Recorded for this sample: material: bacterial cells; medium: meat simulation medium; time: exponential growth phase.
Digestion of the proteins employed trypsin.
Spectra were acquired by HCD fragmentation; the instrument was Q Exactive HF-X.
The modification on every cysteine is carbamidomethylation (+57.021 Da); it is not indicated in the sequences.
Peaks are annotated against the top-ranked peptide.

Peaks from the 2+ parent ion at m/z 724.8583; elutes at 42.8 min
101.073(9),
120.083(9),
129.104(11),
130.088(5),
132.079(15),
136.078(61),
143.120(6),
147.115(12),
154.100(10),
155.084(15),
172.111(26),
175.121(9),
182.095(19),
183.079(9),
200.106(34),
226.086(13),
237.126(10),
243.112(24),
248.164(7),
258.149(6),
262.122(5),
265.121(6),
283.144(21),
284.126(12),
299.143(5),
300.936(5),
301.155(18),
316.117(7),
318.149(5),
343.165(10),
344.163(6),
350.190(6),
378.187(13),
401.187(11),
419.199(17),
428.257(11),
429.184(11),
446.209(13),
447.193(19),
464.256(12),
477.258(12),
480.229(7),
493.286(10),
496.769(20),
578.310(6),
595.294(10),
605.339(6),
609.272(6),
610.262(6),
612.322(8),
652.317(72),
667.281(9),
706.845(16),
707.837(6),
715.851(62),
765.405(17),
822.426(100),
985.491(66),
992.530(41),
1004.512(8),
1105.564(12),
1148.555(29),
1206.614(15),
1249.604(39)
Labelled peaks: 175.12 -> y(1) +R, 464.26 -> y(4) +STT, 595.29 -> y(5) +M, 652.32 -> y(6) +G, 765.41 -> y(7) +I, 822.43 -> y(8) +G, 985.49 -> y(9) +Y, 1148.56 -> y(10) +Y, 1249.60 -> y(11) +T, 200.11 -> b(2) +QA, 301.16 -> b(3) +T, 318.15 -> y(6)-NH3++, 182.10 -> b(2)-H2O, 183.08 -> b(2)-NH3, 283.14 -> b(3)-H2O, 284.13 -> b(3)-NH3, 446.21 -> b(4)-H2O, 447.19 -> b(4)-NH3, 609.27 -> b(5)-H2O, 610.26 -> b(5)-NH3, 667.28 -> b(6)-NH3, 101.07 -> a(1), 172.11 -> a(2), 715.85 -> parent-H2O++, 237.13 -> internal-TY-CO, 265.12 -> internal-TY, 136.08 -> Y immonium
Matches:
* QATYYGIGMSTTR | very high, 99%
Mods: none; Calculated monoisotopic mass: 1447.6766 Da; Explained intensity: 63%; Backbone bonds with an ion: 9 of 12; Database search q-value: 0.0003; Protein's organism: Brochothrix thermosphacta; Precursor neutral mass: 1447.702 Da